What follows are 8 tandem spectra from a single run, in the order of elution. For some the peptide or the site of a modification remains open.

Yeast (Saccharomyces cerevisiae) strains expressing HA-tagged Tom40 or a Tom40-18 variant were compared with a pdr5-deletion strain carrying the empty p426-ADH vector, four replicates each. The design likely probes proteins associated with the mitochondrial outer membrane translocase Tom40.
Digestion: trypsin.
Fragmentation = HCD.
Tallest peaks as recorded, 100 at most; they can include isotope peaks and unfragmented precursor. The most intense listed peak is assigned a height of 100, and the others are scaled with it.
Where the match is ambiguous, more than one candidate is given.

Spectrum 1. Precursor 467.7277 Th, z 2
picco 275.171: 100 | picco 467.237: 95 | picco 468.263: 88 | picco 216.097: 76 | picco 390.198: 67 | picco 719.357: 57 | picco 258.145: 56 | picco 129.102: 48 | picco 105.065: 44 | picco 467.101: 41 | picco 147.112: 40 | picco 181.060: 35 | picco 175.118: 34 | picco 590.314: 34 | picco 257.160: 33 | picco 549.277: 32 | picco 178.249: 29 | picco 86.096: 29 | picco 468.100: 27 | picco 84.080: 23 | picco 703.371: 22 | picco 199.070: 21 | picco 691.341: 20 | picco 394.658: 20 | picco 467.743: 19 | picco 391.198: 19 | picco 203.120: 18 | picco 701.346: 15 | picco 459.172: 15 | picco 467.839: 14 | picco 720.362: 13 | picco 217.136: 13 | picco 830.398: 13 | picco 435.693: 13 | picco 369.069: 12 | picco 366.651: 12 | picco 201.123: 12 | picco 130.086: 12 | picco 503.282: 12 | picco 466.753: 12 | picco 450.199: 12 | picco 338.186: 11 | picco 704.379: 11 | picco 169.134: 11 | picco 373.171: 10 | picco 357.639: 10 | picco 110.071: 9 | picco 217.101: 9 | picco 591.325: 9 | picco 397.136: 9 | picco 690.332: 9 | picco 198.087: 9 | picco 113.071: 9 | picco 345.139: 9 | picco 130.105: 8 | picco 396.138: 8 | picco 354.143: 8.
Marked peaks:
147.112	y1
275.171	y2
390.198	y3
503.282	y4
590.314	y5
719.357	y6
216.097	b2
345.139	b3
129.102	y1-H2O
130.086	y1-NH3
257.160	y2-H2O
258.145	y2-NH3
373.171	y3-NH3
701.346	y6-H2O
198.087	b2-H2O
199.070	b2-NH3
201.123	internal SI
84.080	imm K-NH3
86.096	imm L/I
130.105	y1-H2O 13C
217.101	b2 13C
391.198	y3 13C
720.362	y6 13C
Likeliest peptide: SQESIN[Deamidated]QK [99%]

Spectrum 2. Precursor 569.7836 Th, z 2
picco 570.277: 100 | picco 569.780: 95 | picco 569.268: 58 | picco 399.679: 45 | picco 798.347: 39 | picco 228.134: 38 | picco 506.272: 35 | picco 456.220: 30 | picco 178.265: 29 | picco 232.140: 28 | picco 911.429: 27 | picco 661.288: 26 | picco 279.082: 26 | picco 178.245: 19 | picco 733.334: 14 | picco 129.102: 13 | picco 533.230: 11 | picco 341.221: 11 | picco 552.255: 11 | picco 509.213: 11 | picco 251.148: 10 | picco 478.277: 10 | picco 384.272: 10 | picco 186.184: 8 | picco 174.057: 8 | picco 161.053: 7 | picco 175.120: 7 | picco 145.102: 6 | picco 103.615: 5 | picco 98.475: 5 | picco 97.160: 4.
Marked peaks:
175.120	y1
232.140	y2
533.230	y5
661.288	y6
798.347	y7
399.679	y7 2+
911.429	y8
456.220	y8 2+
228.134	b2
341.221	b3
478.277	b4
569.780	parent 2+
251.148	internal IH
570.277	parent 2+ 13C
Likeliest peptide: VQIHQEGN[Deamidated]GR [99%]

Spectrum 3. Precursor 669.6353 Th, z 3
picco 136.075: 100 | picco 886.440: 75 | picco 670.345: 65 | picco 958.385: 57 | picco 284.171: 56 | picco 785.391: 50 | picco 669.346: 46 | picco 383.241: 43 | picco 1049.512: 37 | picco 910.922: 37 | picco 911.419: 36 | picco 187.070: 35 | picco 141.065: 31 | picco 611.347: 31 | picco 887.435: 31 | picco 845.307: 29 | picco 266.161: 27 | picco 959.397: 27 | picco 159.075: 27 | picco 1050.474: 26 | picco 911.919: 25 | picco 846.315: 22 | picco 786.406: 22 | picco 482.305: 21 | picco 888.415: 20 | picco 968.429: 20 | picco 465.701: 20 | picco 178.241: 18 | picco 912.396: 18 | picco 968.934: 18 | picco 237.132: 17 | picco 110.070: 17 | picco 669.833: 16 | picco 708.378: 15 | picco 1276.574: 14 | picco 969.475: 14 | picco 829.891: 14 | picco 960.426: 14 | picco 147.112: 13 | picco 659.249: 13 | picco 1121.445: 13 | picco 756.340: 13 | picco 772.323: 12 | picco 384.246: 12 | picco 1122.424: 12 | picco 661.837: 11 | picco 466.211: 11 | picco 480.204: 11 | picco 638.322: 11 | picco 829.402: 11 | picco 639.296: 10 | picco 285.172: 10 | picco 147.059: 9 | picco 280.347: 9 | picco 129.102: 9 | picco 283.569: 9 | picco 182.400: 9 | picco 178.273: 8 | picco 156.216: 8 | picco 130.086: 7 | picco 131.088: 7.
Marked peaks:
147.112	y1
284.171	y2
383.241	y3
482.305	y4
611.347	y5
785.391	y6
886.440	y7
1049.512	y8
910.922	y14 2+
968.429	y15 2+
187.070	b2
845.307	b7
958.385	b8
1121.445	b9
129.102	y1-H2O
130.086	y1-NH3
266.161	y2-H2O
756.340	y12-NH3 2+
159.075	a2
237.132	internal VH
110.070	imm H
136.075	imm Y
285.172	y2 13C
384.246	y3 13C
846.315	b7 13C
911.419	y14 2+ 13C
911.919	y14 2+ 13C2
959.397	b8 13C
968.934	y15 2+ 13C
Likeliest peptide: ADYES[+27.9949]HNLYTC[+71.0371]EVVHK [35%] or something unlisted [65%]

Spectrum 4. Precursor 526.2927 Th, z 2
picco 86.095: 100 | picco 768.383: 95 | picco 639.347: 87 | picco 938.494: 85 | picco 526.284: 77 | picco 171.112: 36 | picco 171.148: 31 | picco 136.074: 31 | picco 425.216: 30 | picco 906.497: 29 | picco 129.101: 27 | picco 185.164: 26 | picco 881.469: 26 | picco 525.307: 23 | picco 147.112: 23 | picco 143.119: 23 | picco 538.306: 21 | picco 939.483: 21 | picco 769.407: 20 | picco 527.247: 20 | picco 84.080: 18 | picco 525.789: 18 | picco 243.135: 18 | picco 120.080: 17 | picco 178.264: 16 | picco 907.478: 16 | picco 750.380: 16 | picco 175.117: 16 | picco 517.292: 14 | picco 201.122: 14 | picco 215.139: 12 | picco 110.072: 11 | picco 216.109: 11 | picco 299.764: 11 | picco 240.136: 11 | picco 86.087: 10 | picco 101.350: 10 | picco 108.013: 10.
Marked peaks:
175.117	y1
425.216	y3
538.306	y4
639.347	y5
768.383	y6
881.469	y7
938.494	y8
171.112	b2
750.380	y6-H2O
143.119	a2
517.292	parent-H2O 2+
215.139	internal TL
243.135	internal LE
86.095	imm L/I
136.074	imm Y
Likeliest peptide: LGLETLYSR [99%]
Specificity: one end was not made by the enzyme

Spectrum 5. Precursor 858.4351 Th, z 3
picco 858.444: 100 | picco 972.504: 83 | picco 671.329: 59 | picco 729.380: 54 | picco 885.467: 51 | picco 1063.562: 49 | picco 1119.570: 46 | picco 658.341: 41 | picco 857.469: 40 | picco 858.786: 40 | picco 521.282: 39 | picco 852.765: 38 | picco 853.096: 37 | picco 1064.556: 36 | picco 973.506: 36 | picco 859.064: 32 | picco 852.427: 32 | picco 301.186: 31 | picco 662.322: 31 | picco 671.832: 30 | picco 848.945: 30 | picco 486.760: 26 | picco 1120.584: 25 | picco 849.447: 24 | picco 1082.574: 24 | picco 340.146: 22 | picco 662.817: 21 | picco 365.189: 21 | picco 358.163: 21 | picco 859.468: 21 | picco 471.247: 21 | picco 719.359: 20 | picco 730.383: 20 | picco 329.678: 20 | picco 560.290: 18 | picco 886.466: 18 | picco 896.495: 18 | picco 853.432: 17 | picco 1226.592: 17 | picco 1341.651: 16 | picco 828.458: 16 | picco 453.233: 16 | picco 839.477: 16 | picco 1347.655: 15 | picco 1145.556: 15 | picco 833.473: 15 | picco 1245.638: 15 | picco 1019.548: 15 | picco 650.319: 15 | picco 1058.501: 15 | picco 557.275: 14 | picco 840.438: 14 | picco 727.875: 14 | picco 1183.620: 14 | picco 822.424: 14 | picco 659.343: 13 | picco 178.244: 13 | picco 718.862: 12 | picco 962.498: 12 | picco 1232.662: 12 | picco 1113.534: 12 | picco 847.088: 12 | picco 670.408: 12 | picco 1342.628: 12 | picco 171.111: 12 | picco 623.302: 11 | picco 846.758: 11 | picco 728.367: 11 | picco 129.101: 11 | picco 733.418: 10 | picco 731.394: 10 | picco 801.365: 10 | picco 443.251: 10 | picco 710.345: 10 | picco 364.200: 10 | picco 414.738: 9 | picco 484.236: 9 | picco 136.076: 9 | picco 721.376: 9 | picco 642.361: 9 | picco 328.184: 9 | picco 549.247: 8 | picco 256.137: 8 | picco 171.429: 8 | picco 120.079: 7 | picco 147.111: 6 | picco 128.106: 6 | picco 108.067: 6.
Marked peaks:
521.282	y5
658.341	y6
329.678	y6 2+
729.380	y7
365.189	y7 2+
828.458	y8
885.467	y9
972.504	y10
486.760	y10 2+
1119.570	y11
560.290	y11 2+
1232.662	y12
1347.655	y13
962.498	y18 2+
1145.556	y21 2+
650.319	b5
721.376	b6
822.424	b7
1113.534	b9
557.275	b9 2+
1226.592	b10
1341.651	b11
671.329	b11 2+
727.875	b12 2+
484.236	b8-H2O 2+
662.322	b11-H2O 2+
718.862	b12-H2O 2+
719.359	b12-NH3 2+
128.106	a1
852.427	parent-H2O 3+
120.079	imm F
136.076	imm Y
659.343	y6 13C
662.817	b11-H2O 2+ 13C
671.832	b11 2+ 13C
730.383	y7 13C
852.765	parent-H2O 3+ 13C
853.096	parent-H2O 3+ 13C2
853.432	parent-H2O 3+ 13C3
886.466	y9 13C
973.506	y10 13C
Likeliest peptide: [Acetyl]-LKDNHATYQLDLFSGVAHGFAAR [80%] or something unlisted [20%]

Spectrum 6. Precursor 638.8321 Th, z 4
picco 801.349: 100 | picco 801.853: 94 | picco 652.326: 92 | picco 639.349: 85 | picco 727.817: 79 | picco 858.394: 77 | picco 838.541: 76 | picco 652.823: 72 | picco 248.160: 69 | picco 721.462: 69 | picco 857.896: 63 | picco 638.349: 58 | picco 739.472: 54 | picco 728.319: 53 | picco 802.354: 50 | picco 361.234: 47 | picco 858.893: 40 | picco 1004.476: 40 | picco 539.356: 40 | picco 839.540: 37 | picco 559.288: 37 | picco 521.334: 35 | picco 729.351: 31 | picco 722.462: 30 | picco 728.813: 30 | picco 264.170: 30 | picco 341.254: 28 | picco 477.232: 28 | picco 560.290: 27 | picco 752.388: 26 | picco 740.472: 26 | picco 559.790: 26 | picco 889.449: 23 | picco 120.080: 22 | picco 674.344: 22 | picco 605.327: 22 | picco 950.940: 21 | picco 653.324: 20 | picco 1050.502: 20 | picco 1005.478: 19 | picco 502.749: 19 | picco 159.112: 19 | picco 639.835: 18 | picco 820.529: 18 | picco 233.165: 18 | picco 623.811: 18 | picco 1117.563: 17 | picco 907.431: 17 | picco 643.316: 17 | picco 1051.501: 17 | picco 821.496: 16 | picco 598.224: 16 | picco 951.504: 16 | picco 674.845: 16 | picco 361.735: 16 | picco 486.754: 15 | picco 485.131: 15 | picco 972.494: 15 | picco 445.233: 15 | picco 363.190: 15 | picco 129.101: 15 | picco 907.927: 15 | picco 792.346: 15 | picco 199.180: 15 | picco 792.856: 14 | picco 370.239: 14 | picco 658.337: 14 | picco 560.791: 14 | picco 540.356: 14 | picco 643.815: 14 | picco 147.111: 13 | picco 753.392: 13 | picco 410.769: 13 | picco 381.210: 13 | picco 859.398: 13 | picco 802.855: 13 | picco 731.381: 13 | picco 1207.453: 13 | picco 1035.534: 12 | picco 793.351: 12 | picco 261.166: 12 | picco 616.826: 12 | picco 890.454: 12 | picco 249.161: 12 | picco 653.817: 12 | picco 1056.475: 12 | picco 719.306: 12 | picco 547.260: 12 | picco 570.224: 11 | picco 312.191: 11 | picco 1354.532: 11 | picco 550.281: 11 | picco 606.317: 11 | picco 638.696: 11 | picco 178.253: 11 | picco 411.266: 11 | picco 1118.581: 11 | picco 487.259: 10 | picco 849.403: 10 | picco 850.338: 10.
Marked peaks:
147.111	y1
248.160	y2
363.190	y3
477.232	y4
605.327	y5
752.388	y6
889.449	y7
445.233	y7 2+
1004.476	y8
502.749	y8 2+
1117.563	y9
559.288	y9 2+
623.811	y10 2+
652.326	y11 2+
727.817	y12 2+
801.349	y13 2+
857.896	y14 2+
907.431	y15 2+
950.940	y16 2+
341.254	b3
539.356	b5
739.472	b7
370.239	b7 2+
838.541	b8
129.101	y1-H2O
550.281	y9-H2O 2+
643.316	y11-H2O 2+
719.306	y12-NH3 2+
792.346	y13-H2O 2+
721.462	b7-H2O
361.234	b7-H2O 2+
820.529	b8-H2O
410.769	b8-H2O 2+
411.266	b8-NH3 2+
616.826	b11-NH3 2+
312.191	internal LPT
485.131	internal FC[+47.9847]GE
120.080	imm F
249.161	y2 13C
361.735	b7-H2O 2+ 13C
540.356	b5 13C
559.790	y9 2+ 13C
560.290	y9 2+ 13C2
560.791	y9 2+ 13C3
643.815	y11-H2O 2+ 13C
652.823	y11 2+ 13C
653.324	y11 2+ 13C2
722.462	b7-H2O 13C
728.319	y12 2+ 13C
740.472	b7 13C
753.392	y6 13C
801.853	y13 2+ 13C
802.354	y13 2+ 13C2
802.855	y13 2+ 13C3
839.540	b8 13C
858.394	y14 2+ 13C
858.893	y14 2+ 13C2
859.398	y14 2+ 13C3
890.454	y7 13C
907.927	y15 2+ 13C
1005.478	y8 13C
Likeliest peptide: KVLPTLSVLFC[+47.9847]GEIDHFKNDTK [40%] or something unlisted [60%]

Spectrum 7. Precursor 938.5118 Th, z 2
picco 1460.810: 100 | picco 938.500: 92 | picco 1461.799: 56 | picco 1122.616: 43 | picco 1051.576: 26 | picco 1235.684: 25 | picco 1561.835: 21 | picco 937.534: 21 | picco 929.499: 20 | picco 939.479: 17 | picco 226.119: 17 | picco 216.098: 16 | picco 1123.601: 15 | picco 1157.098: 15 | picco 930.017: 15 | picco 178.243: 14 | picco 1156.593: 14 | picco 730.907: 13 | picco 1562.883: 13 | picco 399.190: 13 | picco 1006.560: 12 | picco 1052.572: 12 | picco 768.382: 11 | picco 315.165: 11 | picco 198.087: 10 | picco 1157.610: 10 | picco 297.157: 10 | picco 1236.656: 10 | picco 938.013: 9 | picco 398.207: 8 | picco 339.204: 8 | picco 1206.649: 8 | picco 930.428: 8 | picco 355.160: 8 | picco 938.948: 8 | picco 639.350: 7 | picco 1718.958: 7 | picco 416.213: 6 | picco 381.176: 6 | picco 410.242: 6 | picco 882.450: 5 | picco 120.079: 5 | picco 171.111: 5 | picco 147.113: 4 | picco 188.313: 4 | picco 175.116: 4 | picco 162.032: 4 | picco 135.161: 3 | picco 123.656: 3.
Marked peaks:
175.116	y1
639.350	y5
768.382	y6
1051.576	y9
1122.616	y10
1235.684	y11
1460.810	y13
730.907	y13 2+
1561.835	y14
216.098	b2
315.165	b3
416.213	b4
198.087	b2-H2O
297.157	b3-H2O
398.207	b4-H2O
399.190	b4-NH3
929.499	parent-H2O 2+
930.017	parent-NH3 2+
171.111	internal LG
226.119	internal PQ
339.204	internal PQL
410.242	internal PQLA
1052.572	y9 13C
Likeliest peptide: QSVTPQLALGLETLYSR [99%]
Specificity: one end was not made by the enzyme

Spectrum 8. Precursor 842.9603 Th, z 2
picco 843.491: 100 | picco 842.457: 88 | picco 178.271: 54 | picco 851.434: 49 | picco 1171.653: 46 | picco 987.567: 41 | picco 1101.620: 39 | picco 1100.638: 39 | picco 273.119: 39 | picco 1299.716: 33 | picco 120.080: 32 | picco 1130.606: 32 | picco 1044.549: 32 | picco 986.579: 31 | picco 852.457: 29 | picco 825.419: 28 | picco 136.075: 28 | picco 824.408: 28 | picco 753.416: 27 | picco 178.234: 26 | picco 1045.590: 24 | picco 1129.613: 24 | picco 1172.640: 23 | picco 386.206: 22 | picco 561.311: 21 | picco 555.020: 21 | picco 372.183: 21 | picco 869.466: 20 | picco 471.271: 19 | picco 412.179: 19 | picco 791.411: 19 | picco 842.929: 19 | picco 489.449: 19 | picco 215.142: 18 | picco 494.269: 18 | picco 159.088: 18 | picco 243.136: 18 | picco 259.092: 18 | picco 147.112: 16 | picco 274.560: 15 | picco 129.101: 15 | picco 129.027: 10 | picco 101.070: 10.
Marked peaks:
561.311	y4
986.579	y9
1100.638	y10
1171.653	y11
1299.716	y12
273.119	b3
386.206	b4
101.070	imm Q
Likeliest peptide: SGQLQANGALIASLWR [90%]
Specificity: one end was not made by the enzyme